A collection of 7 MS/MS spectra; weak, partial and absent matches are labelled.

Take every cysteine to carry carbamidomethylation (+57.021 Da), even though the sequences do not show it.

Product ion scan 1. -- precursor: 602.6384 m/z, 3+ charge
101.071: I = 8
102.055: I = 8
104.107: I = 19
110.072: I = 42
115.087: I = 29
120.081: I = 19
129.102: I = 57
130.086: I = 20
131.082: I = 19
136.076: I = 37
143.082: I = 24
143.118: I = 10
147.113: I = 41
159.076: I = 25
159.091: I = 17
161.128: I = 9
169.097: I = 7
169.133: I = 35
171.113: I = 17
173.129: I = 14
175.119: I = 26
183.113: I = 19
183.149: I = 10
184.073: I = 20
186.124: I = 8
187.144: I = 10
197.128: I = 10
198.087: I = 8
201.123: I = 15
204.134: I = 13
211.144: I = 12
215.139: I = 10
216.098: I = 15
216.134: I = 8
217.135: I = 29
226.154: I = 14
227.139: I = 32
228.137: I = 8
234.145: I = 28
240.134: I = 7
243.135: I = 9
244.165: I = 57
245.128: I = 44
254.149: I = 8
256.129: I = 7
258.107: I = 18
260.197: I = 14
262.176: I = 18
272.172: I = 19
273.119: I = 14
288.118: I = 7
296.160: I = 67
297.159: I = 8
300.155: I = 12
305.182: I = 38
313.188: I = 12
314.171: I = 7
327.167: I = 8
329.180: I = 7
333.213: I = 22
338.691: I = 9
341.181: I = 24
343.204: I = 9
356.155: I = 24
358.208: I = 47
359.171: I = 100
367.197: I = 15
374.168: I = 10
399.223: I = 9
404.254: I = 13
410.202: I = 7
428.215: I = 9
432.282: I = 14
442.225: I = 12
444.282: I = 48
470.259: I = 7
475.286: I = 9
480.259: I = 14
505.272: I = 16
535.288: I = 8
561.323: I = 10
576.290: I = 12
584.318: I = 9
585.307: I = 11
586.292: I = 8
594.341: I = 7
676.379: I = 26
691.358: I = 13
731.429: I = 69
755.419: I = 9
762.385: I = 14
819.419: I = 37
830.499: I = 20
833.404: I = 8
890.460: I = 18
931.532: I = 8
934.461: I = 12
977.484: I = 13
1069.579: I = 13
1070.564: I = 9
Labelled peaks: no ion series assigned
Suggested sequence: none found

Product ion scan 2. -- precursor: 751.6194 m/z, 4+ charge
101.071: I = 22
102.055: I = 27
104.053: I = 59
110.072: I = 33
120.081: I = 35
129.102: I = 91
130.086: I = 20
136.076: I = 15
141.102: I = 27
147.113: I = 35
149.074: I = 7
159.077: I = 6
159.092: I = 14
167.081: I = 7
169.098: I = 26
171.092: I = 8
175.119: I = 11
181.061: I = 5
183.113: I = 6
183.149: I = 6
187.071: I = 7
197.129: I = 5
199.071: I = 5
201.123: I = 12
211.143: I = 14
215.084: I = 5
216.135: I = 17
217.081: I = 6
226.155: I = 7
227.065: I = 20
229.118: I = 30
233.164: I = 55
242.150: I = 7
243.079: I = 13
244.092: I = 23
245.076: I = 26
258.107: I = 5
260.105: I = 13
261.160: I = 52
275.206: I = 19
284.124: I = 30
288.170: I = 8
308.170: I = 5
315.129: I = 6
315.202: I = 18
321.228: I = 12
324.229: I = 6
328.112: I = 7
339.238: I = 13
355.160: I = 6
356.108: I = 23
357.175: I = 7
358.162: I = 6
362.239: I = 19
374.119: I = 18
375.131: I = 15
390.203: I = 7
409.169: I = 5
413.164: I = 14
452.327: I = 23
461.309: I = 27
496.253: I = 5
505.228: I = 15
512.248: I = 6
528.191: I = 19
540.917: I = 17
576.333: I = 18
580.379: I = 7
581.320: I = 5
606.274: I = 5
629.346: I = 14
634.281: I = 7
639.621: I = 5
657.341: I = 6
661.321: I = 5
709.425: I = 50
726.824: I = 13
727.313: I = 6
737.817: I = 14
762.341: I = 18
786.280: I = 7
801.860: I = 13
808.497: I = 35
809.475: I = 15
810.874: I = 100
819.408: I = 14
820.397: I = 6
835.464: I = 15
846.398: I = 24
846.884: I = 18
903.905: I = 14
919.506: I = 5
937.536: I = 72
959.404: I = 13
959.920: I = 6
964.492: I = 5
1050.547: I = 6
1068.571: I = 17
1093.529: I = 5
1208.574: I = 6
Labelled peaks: {"y1": 147.11, "y2": 275.21, "y3": 362.24, "y4": 461.31, "y5": 576.33, "y7": 835.46, "y10": 1208.57, "y12^2": 726.82, "y13^2": 762.34, "y14^2": 810.87, "y14^3": 540.92, "y15^2": 846.40, "y16^2": 903.91, "b2": 226.16, "b3": 339.24, "b4": 452.33, "b5": 580.38, "b6": 709.43, "b7": 808.50, "b8": 937.54, "b9": 1068.57, "y1-H2O": 129.10, "y1-NH3": 130.09, "y14-H2O^2": 801.86, "y17-NH3^2": 959.40, "b3-H2O": 321.23, "b9-H2O": 1050.55, "int. DAP": 284.12, "int. QDA": 315.13, "int. VSK": 315.20, "int. PLI": 324.23, "int. DAPA": 355.16, "int. EDE-H2O": 356.11, "int. QEV": 357.18, "int. EVE": 358.16, "int. EDE": 374.12, "int. MQD": 375.13, "int. PADE": 413.16, "int. PADED": 528.19, "immonium Q": 101.07, "immonium E": 102.06, "immonium M": 104.05}
Suggested sequence: KPLIQEVEMQDAPADEDEEMKDVSKK isolated at M+1
Match confidence: confident, 98%
Next best: none
Source protein: Nucleolar protein 58 (nop-58, Q8X066)

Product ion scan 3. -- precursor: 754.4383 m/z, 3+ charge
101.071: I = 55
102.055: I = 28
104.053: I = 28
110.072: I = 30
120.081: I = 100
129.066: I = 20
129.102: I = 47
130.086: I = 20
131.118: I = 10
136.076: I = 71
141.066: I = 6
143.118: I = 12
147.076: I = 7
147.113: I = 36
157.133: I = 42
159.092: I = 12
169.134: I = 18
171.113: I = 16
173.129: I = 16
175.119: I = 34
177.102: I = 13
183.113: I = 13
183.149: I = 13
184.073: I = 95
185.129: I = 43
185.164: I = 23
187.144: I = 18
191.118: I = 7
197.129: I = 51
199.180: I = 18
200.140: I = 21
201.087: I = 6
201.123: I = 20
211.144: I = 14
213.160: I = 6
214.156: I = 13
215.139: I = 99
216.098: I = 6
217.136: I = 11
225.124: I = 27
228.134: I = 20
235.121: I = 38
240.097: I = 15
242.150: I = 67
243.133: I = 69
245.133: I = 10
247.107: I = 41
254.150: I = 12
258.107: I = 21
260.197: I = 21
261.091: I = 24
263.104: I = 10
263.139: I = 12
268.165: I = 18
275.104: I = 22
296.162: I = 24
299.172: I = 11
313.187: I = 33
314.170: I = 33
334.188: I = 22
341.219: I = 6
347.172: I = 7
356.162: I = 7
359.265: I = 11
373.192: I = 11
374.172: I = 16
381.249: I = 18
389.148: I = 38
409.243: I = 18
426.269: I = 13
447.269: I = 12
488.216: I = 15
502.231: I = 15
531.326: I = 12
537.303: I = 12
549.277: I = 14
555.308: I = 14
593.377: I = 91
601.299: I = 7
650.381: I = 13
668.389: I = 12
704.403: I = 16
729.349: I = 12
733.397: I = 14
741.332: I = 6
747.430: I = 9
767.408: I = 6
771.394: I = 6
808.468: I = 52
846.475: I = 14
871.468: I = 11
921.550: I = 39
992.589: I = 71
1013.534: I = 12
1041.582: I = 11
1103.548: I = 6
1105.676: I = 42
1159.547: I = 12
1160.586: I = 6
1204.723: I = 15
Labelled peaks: {"y1": 147.11, "y2": 260.20, "y3": 359.27, "y5": 593.38, "y7": 808.47, "y8": 921.55, "y9": 992.59, "y10": 1105.68, "b2": 243.13, "b3": 314.17, "b5": 555.31, "b6": 668.39, "y1-H2O": 129.10, "y1-NH3": 130.09, "y6-NH3": 704.40, "b2-H2O": 225.12, "b3-H2O": 296.16, "b4-H2O": 409.24, "b5-H2O": 537.30, "b6-H2O": 650.38, "a1": 102.06, "a2": 215.14, "int. ALQ": 313.19, "int. PHV": 334.19, "int. QVI": 341.22, "int. IME-H2O": 356.16, "int. QIM": 373.19, "int. IME": 374.17, "int. MEQ": 389.15, "int. LALQ": 426.27, "int. PHVL": 447.27, "int. MEQV": 488.22, "int. QIME": 502.23, "immonium Q": 101.07, "immonium M": 104.05, "immonium H": 110.07}
Suggested sequence: ELALQIMEQVIALSQPHVLK isolated at M+1
Match confidence: fairly confident, 90%
Next best: none
Source protein: ATP-dependent RNA helicase dbp-8 (dbp-8, Q7RYZ7)

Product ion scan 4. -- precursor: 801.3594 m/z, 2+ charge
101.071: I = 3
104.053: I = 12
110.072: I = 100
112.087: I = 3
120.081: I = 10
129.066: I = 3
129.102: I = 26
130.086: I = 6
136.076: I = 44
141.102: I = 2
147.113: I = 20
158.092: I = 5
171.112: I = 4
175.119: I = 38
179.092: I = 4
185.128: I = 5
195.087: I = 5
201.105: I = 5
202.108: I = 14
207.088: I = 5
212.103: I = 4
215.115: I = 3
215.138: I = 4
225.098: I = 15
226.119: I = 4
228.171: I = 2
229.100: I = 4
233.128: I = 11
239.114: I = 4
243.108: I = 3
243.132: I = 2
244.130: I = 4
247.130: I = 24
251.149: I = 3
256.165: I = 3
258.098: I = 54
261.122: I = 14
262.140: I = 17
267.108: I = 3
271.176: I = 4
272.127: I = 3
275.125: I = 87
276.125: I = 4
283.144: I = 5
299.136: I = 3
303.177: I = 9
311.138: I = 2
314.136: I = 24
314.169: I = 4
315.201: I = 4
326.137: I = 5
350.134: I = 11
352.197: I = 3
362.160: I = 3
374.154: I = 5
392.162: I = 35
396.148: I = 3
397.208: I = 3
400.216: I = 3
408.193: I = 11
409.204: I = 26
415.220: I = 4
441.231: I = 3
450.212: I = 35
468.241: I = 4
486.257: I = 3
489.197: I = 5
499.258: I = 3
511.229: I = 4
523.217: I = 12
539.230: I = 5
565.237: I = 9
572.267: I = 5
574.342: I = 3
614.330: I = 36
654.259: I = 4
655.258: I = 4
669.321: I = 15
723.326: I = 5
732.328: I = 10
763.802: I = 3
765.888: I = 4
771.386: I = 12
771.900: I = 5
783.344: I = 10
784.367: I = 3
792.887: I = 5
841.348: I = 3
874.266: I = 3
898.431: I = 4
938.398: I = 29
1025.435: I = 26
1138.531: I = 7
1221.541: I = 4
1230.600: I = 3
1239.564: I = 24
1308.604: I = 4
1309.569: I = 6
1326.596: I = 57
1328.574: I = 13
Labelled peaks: {"y1": 175.12, "y4": 450.21, "y5": 565.24, "y7": 841.35, "y8": 938.40, "y9": 1025.44, "y10": 1138.53, "y11": 1239.56, "y12": 1326.60, "y13^2": 732.33, "b2": 275.13, "b3": 362.16, "y1-NH3": 158.09, "y2-NH3": 215.12, "y11-H2O": 1221.54, "y12-H2O": 1308.60, "y12-NH3": 1309.57, "y13-H2O^2": 723.33, "a2": 247.13, "int. HS-H2O": 207.09, "int. TL": 215.14, "int. HS": 225.10, "int. PFED": 489.20, "immonium M": 104.05, "immonium H": 110.07, "immonium R-NH3": 112.09, "immonium F": 120.08}
Suggested sequence: HHSTLSPFEDSMGR isolated at M+1
Match confidence: confident, 99%
Next best: none
Source protein: E3 ubiquitin-protein ligase (NCU03947, Q7RV01)

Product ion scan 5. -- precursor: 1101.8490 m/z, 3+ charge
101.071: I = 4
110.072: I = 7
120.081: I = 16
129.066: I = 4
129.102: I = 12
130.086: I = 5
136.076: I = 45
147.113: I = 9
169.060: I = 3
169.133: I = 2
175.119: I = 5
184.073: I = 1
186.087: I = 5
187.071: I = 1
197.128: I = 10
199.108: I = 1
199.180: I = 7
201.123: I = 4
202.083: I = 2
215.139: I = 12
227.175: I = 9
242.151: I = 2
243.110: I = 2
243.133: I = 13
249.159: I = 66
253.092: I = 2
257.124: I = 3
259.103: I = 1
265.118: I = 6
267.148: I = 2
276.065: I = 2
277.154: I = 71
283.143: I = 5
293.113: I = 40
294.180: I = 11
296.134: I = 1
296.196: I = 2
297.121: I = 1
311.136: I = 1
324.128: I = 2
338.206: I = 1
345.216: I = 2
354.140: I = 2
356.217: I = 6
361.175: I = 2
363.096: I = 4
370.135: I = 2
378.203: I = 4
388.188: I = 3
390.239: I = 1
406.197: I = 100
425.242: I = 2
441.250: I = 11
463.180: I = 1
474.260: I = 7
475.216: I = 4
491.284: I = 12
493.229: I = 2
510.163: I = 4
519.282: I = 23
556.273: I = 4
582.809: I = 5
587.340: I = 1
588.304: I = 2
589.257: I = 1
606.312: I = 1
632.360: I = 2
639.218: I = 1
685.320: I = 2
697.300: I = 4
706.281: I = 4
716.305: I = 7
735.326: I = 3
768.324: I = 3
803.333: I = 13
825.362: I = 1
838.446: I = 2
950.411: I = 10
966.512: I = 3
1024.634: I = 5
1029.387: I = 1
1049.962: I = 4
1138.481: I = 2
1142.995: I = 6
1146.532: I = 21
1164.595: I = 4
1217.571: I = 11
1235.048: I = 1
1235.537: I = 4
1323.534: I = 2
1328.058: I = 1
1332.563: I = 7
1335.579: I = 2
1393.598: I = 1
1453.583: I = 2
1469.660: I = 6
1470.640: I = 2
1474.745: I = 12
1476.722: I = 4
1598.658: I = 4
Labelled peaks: {"y1": 147.11, "y2": 294.18, "y3": 441.25, "y4": 556.27, "y5": 716.31, "y6": 803.33, "y7": 950.41, "y9": 1146.53, "y10": 1217.57, "y12": 1469.66, "y12^2": 735.33, "y18^2": 1049.96, "y22^2": 1235.05, "y24^2": 1335.58, "b2": 277.15, "b3": 406.20, "b4": 519.28, "b5": 632.36, "y1-H2O": 129.10, "y1-NH3": 130.09, "b3-H2O": 388.19, "a2": 249.16, "a3": 378.20, "a4": 491.28, "int. PV-CO": 169.13, "int. SN-H2O": 184.07, "int. GQ": 186.09, "int. DA": 187.07, "int. PV": 197.13, "int. IL-CO": 199.18, "int. LS": 201.12, "int. SN": 202.08, "int. EI-CO": 215.14, "int. IL": 227.18, "int. GQG": 243.11, "int. EI": 243.13, "int. HD": 253.09, "int. GQA": 257.12, "int. SNG": 259.10, "int. YE-CO": 265.12, "int. CD": 276.07, "int. YE": 293.11, "int. HDA": 324.13, "int. EIL-H2O": 338.21, "int. EIL": 356.22, "int. SCD": 363.10, "int. FSCD": 510.16, "int. PVFSCD": 706.28, "immonium Q": 101.07, "immonium H": 110.07, "immonium F": 120.08, "immonium Y": 136.08}
Suggested sequence: IYEILSNGQGQGQAMIEHDAPVFSCDFFK isolated at M+2
Match confidence: fairly confident, 85%
Next best: IYEILSN[+0.9840]GQGQGQAMIEHDAPVFSCDFFK isolated at M+1 (doubtful, 10%); IYEILSNGQGQ[+0.9840]GQAMIEHDAPVFSCDFFK isolated at M+1 (doubtful, 5%)
A deamidated peptide is hard to tell from a heavier isotope of the unmodified one.
Source protein: Poly(A)+ RNA export protein (NCU04288, Q7S7P1)

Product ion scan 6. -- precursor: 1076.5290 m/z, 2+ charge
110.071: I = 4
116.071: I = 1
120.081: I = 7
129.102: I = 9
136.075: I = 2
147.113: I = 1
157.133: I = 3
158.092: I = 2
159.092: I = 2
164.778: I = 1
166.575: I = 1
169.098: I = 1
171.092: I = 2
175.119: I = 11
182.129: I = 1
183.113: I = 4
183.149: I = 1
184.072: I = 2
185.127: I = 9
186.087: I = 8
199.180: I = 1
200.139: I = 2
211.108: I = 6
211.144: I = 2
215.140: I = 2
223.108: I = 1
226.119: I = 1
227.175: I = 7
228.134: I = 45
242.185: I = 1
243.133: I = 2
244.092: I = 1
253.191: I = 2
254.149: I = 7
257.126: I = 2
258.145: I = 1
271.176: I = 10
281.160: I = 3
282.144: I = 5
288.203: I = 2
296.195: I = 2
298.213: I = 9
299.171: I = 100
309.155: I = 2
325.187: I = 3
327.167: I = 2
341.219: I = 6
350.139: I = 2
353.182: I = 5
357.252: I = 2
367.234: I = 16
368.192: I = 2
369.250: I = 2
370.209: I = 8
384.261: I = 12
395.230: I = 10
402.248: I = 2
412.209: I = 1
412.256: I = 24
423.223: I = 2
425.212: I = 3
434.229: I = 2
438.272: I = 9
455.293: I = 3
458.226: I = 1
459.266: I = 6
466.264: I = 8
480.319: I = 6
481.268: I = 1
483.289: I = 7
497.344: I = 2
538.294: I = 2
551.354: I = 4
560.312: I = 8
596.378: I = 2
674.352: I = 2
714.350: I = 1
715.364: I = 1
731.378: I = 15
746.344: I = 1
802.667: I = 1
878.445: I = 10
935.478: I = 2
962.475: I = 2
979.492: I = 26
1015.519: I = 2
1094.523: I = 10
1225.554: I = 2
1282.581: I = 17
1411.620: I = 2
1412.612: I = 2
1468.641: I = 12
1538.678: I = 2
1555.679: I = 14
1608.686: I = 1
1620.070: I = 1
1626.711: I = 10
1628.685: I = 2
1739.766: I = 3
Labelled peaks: {"y1": 175.12, "y2": 288.20, "y3": 402.25, "y4": 459.27, "y5": 560.31, "y6": 674.35, "y7": 731.38, "y8": 878.45, "y9": 979.49, "y10": 1094.52, "y11": 1225.55, "y12": 1282.58, "y13": 1411.62, "y14": 1468.64, "y15": 1555.68, "y16": 1626.71, "y19^2": 962.48, "b2": 228.13, "b3": 299.17, "b4": 412.26, "b6": 596.38, "y1-NH3": 158.09, "y7-NH3": 714.35, "y16-H2O": 1608.69, "b2-NH3": 211.11, "b3-H2O": 281.16, "b3-NH3": 282.14, "b4-NH3": 395.23, "a2": 200.14, "a3": 271.18, "a4": 384.26, "int. AL-CO": 157.13, "int. AL": 185.13, "int. NA": 186.09, "int. LL-CO": 199.18, "int. LL": 227.18, "int. GEG": 244.09, "int. ALL": 298.21, "int. ALLA": 369.25, "immonium F": 120.08, "y13 M+1": 1412.61}
Suggested sequence: LNALLASGEGMDTFGNTGNLR isolated at M+1
Match confidence: confident, 99%
Next best: none
Source protein: EH domain binding protein epsin 2 (NCU04783, Q7S626)

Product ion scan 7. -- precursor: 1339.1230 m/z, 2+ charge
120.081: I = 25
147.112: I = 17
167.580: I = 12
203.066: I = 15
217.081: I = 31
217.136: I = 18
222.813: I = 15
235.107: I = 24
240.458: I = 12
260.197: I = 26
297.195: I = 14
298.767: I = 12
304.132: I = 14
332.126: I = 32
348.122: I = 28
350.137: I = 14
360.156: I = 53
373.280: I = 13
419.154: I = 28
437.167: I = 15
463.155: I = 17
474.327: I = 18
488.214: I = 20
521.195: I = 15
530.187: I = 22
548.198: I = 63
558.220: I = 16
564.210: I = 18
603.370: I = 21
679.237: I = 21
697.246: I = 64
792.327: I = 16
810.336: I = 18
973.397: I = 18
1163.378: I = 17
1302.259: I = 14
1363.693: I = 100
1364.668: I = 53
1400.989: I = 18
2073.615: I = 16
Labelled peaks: {"y1": 147.11, "y2": 260.20, "y3": 373.28, "y4": 474.33, "y5": 603.37, "y11": 1363.69, "b2": 203.07, "b3": 350.14, "b4": 437.17, "b6": 697.25, "b7": 810.34, "b3-H2O": 332.13, "b4-H2O": 419.15, "b5-H2O": 548.20, "b6-H2O": 679.24, "b7-H2O": 792.33, "int. SE": 217.08, "int. SF": 235.11, "int. SEM": 348.12, "int. MLD": 360.16, "int. PFDQ": 488.21, "immonium F": 120.08}
Suggested sequence: DSFSEMLDSISTPFDQCIETLLK isolated at M+1
Match confidence: fairly confident, 95%
Next best: none
Source protein: Phosphoserine phosphatase (NCU06554, Q1K8F2)

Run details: The sample is from Neurospora crassa. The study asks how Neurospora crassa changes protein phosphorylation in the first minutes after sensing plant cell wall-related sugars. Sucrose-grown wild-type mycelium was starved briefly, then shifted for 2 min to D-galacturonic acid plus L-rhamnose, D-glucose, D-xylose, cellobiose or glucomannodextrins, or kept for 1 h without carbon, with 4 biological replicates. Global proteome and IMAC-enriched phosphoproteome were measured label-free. Sample details: strain: FGSC 2489; genotype: wild type; medium: Vogel's salts, pre-grown on 2% sucrose; treatment: glucomannodextrins; dose: 2 mM; time: 2 minute. Peptides were produced with trypsin as the protease. The instrument was Q Exactive.